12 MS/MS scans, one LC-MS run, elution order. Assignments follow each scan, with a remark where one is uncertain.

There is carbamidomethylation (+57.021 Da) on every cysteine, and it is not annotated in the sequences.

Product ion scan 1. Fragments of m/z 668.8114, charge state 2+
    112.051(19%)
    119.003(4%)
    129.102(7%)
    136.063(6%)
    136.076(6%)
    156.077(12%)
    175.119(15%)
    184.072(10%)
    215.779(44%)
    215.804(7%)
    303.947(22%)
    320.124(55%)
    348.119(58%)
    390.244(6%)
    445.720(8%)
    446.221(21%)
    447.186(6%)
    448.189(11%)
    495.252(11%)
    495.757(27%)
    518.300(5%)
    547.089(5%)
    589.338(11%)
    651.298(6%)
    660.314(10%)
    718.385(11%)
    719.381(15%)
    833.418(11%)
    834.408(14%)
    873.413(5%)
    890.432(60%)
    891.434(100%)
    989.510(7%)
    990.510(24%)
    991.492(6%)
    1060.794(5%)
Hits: none found

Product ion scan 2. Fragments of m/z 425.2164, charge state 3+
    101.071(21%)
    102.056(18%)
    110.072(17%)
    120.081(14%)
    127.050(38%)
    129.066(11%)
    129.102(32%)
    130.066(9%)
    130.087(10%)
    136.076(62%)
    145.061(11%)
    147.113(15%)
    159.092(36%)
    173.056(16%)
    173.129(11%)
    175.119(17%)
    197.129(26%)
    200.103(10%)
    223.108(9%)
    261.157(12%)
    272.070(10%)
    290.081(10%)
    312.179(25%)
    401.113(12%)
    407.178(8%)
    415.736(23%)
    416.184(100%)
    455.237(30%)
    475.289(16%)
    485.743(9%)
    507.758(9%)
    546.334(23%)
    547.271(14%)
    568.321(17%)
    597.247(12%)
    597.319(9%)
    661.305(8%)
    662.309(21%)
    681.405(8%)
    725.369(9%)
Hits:
1. TFTVSSTLDFR (0.25)
2. TVNVNTPGQSEK (0.20)
The evidence is split between these peptides.
Fragment matches for the first candidate:
- y1, 175.119
- imm(F), 120.081

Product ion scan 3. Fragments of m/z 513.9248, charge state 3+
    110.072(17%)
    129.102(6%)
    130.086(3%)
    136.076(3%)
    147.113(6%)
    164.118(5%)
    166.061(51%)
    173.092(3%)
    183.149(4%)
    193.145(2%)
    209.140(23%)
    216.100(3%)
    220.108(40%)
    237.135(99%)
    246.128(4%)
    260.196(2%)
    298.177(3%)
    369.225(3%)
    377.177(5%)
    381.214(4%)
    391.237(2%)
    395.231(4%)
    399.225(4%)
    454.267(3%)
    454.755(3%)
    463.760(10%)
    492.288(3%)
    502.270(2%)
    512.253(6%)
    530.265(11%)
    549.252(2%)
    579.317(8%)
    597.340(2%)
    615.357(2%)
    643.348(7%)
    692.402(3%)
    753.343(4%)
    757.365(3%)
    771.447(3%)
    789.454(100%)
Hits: unassigned
A peptide near this m/z would explain some peaks: VHPISTMIK (2+), giving y1 147.113, b2 237.135, y2 260.196, y3 391.237, y4 492.288, y5 579.317, y6 692.402, y7 789.454

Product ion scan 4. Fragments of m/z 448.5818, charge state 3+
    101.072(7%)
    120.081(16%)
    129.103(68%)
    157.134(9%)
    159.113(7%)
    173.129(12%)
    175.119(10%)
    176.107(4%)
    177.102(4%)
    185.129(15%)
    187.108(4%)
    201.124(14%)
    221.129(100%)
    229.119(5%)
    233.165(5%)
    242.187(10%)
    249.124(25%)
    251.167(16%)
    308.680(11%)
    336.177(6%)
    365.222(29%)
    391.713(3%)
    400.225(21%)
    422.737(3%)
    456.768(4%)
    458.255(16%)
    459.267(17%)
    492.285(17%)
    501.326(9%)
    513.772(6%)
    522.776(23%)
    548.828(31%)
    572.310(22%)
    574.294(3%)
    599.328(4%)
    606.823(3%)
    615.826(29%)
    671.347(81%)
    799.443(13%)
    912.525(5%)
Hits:
1. IDAKKDQLADAR (0.65)
Fragment matches:
- y11(2+), 615.826
- b7(2+), 400.225
- b9(2+), 492.285
- a2, 201.124
- b7, 799.443
- y1, 175.119
- imm(Q), 101.072
- b8, 912.525
- b2, 229.119
- b8(2+), 456.768
- y11-H2O(2+), 606.823
- b7-NH3(2+), 391.713

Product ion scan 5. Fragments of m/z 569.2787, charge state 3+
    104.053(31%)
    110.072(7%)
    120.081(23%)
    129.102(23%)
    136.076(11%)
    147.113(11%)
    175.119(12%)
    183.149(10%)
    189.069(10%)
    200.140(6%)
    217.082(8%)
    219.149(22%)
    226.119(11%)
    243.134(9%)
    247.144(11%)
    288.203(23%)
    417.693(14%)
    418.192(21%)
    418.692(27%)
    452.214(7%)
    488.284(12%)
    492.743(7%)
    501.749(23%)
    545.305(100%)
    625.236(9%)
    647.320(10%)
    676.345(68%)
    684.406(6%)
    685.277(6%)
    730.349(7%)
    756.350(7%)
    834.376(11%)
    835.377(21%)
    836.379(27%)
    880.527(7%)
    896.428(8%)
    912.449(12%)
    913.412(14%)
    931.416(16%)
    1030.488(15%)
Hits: no reliable match

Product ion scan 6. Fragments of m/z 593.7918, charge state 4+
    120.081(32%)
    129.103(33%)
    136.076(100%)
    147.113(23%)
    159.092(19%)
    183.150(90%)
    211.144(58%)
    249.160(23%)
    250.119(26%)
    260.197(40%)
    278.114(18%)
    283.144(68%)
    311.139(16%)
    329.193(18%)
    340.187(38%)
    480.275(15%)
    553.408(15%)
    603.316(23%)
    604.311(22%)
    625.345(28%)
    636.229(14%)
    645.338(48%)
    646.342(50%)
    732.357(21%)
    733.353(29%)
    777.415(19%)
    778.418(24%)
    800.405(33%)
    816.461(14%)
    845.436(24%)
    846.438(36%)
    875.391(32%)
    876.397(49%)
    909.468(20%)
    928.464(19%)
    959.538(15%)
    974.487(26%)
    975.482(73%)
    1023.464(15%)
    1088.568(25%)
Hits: no confident match

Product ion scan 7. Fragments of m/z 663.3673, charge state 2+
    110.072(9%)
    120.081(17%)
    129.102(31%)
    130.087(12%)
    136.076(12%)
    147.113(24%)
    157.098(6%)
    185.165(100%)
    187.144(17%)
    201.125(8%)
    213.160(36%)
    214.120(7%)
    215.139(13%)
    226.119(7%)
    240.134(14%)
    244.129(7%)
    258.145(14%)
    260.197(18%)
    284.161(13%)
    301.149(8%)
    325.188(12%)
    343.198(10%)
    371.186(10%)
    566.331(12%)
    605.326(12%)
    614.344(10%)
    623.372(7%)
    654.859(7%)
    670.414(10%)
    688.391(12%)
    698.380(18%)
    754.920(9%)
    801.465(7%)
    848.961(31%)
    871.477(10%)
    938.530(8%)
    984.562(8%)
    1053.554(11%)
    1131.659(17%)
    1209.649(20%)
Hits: unknown

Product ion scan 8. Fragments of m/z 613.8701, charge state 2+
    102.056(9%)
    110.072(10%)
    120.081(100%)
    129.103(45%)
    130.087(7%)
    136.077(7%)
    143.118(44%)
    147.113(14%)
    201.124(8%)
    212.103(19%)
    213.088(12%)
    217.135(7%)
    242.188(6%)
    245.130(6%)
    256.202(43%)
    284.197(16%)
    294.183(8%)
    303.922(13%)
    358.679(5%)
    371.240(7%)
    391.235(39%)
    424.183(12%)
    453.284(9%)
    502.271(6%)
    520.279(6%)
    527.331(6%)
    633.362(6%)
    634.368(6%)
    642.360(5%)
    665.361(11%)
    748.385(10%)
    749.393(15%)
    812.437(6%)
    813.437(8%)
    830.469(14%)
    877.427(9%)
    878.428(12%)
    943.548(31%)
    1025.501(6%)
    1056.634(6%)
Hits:
1. LGLLMPEKVAR (0.40)
Fragment matches:
- a2, 143.118
- a3, 256.202
- y8, 943.548
- b3, 284.197
- y7, 830.469
- imm(E), 102.056
- y7-NH3, 813.437
- y9, 1056.634
- y7-H2O, 812.437
Probable co-eluting peptide: KIPNPDFFEDLEPFK (3+), giving y1 147.113, b2 242.188, y2 294.183, y3 391.235, b4 453.284, y4 520.279, y5 633.362, b6 665.361, y6 748.385, y7 877.427

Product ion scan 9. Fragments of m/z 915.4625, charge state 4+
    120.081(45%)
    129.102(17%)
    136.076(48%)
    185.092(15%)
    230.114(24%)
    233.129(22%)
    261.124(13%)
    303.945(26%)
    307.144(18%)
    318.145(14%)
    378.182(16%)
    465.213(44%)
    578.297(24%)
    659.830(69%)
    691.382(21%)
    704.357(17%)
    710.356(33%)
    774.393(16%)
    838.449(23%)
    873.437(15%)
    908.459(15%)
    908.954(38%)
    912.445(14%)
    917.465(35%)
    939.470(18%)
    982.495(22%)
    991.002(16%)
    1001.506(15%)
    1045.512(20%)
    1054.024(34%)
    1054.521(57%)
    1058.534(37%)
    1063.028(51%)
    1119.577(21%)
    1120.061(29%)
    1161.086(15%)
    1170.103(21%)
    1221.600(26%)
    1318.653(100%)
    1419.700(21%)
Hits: unidentified

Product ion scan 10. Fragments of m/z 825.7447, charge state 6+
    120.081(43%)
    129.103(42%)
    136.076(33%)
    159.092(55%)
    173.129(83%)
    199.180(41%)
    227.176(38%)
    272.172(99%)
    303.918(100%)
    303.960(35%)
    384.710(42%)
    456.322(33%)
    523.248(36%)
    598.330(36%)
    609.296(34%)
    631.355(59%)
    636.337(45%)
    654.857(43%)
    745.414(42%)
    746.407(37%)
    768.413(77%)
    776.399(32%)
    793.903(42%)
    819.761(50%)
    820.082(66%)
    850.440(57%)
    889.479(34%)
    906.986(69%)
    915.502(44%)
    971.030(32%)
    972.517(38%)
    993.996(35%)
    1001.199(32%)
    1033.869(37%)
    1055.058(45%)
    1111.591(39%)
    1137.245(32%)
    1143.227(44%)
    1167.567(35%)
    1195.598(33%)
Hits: unidentified

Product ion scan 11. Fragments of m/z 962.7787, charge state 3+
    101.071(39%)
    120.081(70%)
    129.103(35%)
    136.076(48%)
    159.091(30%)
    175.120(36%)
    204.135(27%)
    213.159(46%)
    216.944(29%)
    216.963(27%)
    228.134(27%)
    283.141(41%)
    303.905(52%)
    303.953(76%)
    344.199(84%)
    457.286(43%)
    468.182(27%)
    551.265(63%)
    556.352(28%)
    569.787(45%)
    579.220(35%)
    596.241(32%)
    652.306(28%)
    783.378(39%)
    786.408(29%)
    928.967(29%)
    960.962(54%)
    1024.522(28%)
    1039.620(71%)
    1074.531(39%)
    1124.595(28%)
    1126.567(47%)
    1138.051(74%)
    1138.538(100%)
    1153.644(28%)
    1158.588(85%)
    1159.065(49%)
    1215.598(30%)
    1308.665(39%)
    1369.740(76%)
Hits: no reliable match
A peptide near this m/z would explain some peaks: IVMLVSENPLLADAAALGK (2+), giving y2 204.135, b2 213.159, b3 344.199, b4 457.286, b5 556.352, y11 1039.620, y14 1369.740

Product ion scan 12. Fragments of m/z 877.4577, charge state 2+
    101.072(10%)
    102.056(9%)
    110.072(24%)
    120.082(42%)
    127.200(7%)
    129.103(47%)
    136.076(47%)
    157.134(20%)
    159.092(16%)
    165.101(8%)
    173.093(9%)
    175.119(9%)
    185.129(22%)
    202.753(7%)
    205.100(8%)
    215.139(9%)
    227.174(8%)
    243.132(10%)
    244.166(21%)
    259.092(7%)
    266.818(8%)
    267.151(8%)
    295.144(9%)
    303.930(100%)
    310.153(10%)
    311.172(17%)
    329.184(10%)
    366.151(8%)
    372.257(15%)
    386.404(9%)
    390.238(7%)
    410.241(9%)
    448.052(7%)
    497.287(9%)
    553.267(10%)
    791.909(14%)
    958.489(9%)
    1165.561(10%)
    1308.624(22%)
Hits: not identified

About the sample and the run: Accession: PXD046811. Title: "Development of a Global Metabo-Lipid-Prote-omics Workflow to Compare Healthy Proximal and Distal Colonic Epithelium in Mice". Organism: Mus musculus. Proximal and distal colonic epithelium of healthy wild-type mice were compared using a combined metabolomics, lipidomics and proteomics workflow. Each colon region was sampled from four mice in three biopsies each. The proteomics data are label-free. Conditions of this sample: genotype: wild type; health: healthy. The peptides come from proteins digested with trypsin. Peptides were fragmented with HCD and the spectra were recorded on Q Exactive HF-X.